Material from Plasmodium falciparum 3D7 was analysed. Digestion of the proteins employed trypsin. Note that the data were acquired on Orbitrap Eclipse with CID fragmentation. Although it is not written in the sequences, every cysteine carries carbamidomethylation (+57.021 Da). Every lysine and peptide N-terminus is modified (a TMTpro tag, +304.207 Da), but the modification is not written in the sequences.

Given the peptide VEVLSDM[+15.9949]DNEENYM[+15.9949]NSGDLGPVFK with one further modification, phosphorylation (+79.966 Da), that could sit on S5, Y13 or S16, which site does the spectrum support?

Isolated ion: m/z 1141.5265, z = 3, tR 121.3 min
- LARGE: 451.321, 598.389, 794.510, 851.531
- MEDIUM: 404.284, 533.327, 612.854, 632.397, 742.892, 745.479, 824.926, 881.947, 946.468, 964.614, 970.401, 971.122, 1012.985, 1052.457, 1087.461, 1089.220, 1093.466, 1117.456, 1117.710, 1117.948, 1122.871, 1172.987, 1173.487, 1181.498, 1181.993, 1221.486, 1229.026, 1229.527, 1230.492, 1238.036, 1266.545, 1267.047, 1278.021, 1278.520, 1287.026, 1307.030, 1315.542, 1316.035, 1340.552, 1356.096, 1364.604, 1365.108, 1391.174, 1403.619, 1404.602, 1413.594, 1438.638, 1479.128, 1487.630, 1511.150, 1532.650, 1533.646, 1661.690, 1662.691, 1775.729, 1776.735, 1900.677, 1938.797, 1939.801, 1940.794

b(9)+ at 1403.619, b(10)+ at 1532.650 and b(11)+ at 1661.690 can be matched with the modification on S5, but not with it on Y13. Fits S5, not S16: y(11)++ at 742.892, b(10)+ at 1532.650 and b(11)+ at 1661.690. Assigned site S5: VEVLS[+79.9663]DM[+15.9949]DNEENYM[+15.9949]NSGDLGPVFK.

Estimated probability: 0.98
Annotation: 851.531 y(5)+ | 794.510 y(4)+ | 598.389 y(2)+ | 451.321 y(1)+ | 745.479 b(4)+ | 964.614 y(6)+ | 1662.691 b(11)+ M+1 | 1940.794 b(13)+ M+2 | 1661.690 b(11)+ | 1533.646 b(10)+ M+1 | 404.284 b(1)+ | 632.397 b(3)+ | 742.892 y(11)++ | 1776.735 b(12)+ M+1 | 1939.801 b(13)+ M+1 | 1532.650 b(10)+ | 533.327 b(2)+ | 1403.619 b(9)+ | 1775.729 b(12)+ | 1938.797 b(13)+